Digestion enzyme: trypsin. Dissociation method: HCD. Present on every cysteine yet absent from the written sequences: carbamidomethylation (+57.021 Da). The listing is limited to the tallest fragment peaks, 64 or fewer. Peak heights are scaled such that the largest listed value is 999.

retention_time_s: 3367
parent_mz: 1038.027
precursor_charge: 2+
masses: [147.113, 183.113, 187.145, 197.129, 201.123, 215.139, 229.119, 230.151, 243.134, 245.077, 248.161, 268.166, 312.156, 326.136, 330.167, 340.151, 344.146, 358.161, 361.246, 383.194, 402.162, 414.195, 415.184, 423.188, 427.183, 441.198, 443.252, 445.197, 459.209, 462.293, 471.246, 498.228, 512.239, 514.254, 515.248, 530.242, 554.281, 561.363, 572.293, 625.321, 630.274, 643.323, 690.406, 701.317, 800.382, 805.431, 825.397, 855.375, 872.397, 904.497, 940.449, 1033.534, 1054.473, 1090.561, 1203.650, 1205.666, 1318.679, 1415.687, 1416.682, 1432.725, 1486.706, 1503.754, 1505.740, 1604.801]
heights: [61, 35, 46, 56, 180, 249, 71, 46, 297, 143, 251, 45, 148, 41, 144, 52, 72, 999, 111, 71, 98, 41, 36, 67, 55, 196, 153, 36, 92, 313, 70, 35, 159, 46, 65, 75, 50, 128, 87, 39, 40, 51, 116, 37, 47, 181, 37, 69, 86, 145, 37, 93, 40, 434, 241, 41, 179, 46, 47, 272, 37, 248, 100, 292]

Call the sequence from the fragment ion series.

The precursor at m/z 1038.027, charge 2+, has a neutral mass of 2074.039 Da.

y ladder (C-terminus first), start = water + proton (19.018):
y1 147.113: +128.095 = K
y2 248.161: +101.048 = T
y3 361.246: +113.085 = L/I
y4 462.293: +101.047 = T
y5 561.363: +99.070 = V
y6 690.406: +129.043 = E
y7 805.431: +115.025 = D
y8 904.497: +99.066 = V
y9 1033.534: +129.037 = E
y10 1090.561: +57.027 = G
y11 1203.650: +113.089 = L/I
y12 1318.679: +115.029 = D
y13 1432.725: +114.046 = N
y14 1503.754: +71.029 = A
y15 1604.801: +101.047 = T
The whole peptide (MH+) lies 470.25 above the last y ion, matching a stretch of undetermined residues

b series read N-terminus first; origin at a proton (1.007):
b2 243.134: +242.127 = a mass that would fit E + L/I, or K + N
b3 358.161: +115.027 = D
b4 471.246: +113.085 = L/I
b5 572.293: +101.047 = T
b6 643.323: +71.030 = A
b8 872.397: +229.074 = a mass that would fit D + N

Reading, N- to C-terminus: <242.127>DLTANDLGEVDEVTLTK (unresolved stretches are given as masses). I and L are not distinguished.

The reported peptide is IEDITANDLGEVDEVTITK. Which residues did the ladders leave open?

242.127 Da is IE, whose residues add up to 242.127.
The peptide's calculated mass is 2074.032 Da.

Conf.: almost certain
Explained peaks: 147.113 [y1]; 183.113 [int. VT-18]; 201.123 [int. VT]; 215.139 [a2]; 229.119 [int. DI]; 230.151 [y2-18]; 243.134 [b2]; 245.077 [int. ED]; 248.161 [y2]; 326.136 [int. EVD-18]; 330.167 [a3]; 340.151 [b3-18]; 344.146 [int. EVD]; 358.161 [b3]; 361.246 [y3]; 402.162 [int. TAND]; 414.195 [int. ANDL]; 415.184 [int. DLGE]; 443.252 [a4]; 445.197 [int. DEVT]; 459.209 [int. EDIT]; 462.293 [y4]; 471.246 [b4]; 554.281 [b5-18]; 561.363 [y5]; 572.293 [b5]; 625.321 [b6-18]; 643.323 [b6]; 690.406 [y6]; 805.431 [y7]; 855.375 [b8-17]; 872.397 [b8]; 904.497 [y8]; 1033.534 [y9]; 1090.561 [y10]; 1203.650 [y11]; 1318.679 [y12]; 1415.687 [y13-17]; 1416.682 [y13-17 M+1]; 1432.725 [y13]; 1503.754 [y14]; 1604.801 [y15]